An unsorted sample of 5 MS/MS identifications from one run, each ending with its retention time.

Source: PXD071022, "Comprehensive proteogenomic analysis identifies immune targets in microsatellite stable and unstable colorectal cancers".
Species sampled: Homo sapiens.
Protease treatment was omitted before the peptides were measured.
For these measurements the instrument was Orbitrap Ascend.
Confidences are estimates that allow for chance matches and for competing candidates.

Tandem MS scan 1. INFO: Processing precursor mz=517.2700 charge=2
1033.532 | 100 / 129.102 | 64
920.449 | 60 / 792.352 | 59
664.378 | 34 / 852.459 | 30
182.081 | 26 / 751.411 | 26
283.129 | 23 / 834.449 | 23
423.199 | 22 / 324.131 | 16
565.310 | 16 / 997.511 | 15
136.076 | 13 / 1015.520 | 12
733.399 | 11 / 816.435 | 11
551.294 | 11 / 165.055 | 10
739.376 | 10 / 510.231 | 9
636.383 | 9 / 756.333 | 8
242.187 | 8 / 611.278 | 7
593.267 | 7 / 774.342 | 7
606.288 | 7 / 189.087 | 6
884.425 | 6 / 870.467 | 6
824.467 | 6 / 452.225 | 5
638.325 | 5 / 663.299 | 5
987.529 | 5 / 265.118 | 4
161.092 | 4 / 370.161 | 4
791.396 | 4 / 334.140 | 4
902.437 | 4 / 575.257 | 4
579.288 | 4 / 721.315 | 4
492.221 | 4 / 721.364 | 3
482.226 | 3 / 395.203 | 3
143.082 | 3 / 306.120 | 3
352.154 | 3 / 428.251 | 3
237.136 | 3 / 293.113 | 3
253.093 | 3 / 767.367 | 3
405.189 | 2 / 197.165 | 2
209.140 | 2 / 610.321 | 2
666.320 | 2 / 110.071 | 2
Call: IKADHVSTY (confidence 99%)
Ion assignments:
- immonium H, 110.071
- immonium Y, 136.076
- internal ST-CO, 161.092
- y1+, 182.081
- internal ST, 189.087
- internal HV-CO, 209.140
- internal HV, 237.136
- b2+, 242.187
- internal DH, 253.093
- y2-H2O+, 265.118
- y2+, 283.129
- internal ADH, 324.131
- y3-H2O+, 352.154
- y3+, 370.161
- internal ADHV, 423.199
- b4+, 428.251
- internal KADH, 452.225
- b5+, 565.310
- y5+, 606.288
- a6+, 636.383
- b6+, 664.378
- y6+, 721.315
- b7-H2O+, 733.399
- b7+, 751.411
- y7-H2O+, 774.342
- y7+, 792.352
- a8+, 824.467
- b8-H2O+, 834.449
- b8+, 852.459
- y8-H2O+, 902.437
- y8+, 920.449
- p+, 1033.532
Recorded at 26.5 min

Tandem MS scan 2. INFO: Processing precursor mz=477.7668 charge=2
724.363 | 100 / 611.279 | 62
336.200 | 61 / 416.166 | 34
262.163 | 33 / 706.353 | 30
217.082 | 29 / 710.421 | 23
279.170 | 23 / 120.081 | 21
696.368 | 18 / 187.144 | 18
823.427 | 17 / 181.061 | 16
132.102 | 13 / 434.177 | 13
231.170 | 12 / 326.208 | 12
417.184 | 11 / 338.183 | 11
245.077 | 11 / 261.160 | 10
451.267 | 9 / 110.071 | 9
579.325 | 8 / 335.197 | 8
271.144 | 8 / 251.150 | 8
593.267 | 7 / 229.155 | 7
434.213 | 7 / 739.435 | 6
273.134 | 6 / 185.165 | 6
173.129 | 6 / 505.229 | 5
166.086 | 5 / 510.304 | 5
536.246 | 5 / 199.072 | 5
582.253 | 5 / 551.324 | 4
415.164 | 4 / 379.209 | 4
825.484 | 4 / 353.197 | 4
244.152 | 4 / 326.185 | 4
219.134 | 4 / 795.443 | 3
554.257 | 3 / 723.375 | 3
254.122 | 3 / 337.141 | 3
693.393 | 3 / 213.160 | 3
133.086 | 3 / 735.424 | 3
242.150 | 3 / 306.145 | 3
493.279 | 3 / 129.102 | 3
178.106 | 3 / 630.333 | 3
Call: HTDSIGLVL (confidence 98%)
Ion assignments:
- immonium H, 110.071
- y1+, 132.102
- y2-H2O+, 213.160
- y2+, 231.170
- b6++, 306.145
- b5-H2O+, 536.246
- b5+, 554.257
- b6-H2O+, 593.267
- b6+, 611.279
- a7+, 696.368
- b7-H2O+, 706.353
- b7+, 724.363
- b8+, 823.427
Recorded at 83.0 min

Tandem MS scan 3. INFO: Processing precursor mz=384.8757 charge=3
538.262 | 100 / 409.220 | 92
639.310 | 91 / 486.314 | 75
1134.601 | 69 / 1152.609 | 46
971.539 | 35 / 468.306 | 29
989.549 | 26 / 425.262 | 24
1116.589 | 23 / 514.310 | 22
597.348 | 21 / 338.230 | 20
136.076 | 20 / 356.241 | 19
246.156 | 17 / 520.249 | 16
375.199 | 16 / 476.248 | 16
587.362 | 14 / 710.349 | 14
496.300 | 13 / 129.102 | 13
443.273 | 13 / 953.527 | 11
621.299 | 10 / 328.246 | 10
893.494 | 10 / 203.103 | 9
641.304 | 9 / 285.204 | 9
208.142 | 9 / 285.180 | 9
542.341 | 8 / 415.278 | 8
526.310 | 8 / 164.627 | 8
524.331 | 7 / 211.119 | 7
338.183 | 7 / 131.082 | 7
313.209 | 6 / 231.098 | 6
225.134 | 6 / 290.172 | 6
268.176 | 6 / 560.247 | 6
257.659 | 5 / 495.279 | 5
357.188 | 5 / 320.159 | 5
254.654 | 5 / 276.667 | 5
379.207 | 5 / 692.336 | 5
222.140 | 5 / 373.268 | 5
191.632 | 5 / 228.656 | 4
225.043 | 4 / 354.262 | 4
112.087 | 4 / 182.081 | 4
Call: RKASATEARY (confidence 99%)
Ion assignments:
- immonium R-NH3, 112.087
- immonium Y, 136.076
- y1+, 182.081
- internal TE-CO, 203.103
- b4++, 222.140
- internal TE, 231.098
- b5++, 257.659
- b2-NH3+, 268.176
- b2+, 285.204
- y5++, 320.159
- a3+, 328.246
- y2+, 338.183
- b3-H2O+, 338.230
- b3+, 356.241
- internal EAR, 357.188
- y3+, 409.220
- a4+, 415.278
- b4-H2O+, 425.262
- b4+, 443.273
- a5+, 486.314
- b5-H2O+, 496.300
- b5+, 514.310
- y4-H2O+, 520.249
- y4+, 538.262
- b6-H2O+, 597.348
- y5-H2O+, 621.299
- y5+, 639.310
- y6-H2O+, 692.336
- y6+, 710.349
- b9-H2O+, 953.527
- b9+, 971.539
- p+, 1152.609
Recorded at 12.1 min

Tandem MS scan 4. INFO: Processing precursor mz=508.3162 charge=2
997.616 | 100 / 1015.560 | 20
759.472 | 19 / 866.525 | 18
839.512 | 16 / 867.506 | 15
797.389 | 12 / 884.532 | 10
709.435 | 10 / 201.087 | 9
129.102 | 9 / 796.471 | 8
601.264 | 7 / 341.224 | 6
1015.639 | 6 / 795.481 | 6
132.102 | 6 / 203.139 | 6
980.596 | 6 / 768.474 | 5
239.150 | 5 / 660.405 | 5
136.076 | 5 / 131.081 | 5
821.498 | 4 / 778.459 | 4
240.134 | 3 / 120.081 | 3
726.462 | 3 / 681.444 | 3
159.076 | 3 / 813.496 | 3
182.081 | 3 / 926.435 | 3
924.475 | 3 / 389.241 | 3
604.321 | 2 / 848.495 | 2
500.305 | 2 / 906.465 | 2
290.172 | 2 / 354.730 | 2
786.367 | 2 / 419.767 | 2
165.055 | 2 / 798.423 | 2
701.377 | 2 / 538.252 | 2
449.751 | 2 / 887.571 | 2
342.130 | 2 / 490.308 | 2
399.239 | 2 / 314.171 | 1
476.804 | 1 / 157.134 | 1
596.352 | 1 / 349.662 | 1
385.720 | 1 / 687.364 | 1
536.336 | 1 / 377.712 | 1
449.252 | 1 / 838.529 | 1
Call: QKVRTISAL (confidence 99%)
Ion assignments:
- y1+, 132.102
- y2+, 203.139
- b2-H2O+, 239.150
- b2-NH3+, 240.134
- y3+, 290.172
- b6-H2O++, 354.730
- b5-NH3+, 596.352
- y6+, 660.405
- b6-NH3+, 709.435
- b6+, 726.462
- y7+, 759.472
- b7-H2O+, 795.481
- b7-NH3+, 796.471
- b7+, 813.496
- b8-H2O+, 866.525
- b8-NH3+, 867.506
- b8+, 884.532
- y8+, 887.571
Recorded at 39.6 min

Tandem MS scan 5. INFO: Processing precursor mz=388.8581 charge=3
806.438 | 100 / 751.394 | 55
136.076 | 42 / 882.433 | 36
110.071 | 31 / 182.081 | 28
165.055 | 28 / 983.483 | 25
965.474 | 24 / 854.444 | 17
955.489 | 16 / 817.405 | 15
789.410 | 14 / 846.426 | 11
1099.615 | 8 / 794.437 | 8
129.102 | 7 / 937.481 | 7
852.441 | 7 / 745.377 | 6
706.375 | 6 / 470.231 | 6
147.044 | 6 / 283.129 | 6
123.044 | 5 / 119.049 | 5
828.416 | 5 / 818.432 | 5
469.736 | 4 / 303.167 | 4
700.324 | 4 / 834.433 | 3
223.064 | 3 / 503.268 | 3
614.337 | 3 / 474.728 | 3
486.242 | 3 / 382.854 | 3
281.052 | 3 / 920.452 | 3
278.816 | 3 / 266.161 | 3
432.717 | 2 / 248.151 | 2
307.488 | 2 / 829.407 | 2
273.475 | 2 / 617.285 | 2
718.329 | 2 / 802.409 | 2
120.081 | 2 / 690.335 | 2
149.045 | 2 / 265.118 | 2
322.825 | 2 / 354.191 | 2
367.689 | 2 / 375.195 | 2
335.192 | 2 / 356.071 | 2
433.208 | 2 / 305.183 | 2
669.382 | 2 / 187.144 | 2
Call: HKNRTNMTY (confidence 98%)
Ion assignments:
- immonium H, 110.071
- immonium Y, 136.076
- y1+, 182.081
- b2-H2O+, 248.151
- y2-H2O+, 265.118
- b2+, 266.161
- y2+, 283.129
- b6-NH3++, 367.689
- p-H2O+++, 382.854
- b7-H2O++, 432.717
- b7-NH3++, 433.208
- internal NRTN, 486.242
- b6+, 751.394
- a7+, 854.444
- b7+, 882.433
- a8+, 955.489
- b8-H2O+, 965.474
- b8+, 983.483
Recorded at 16.0 min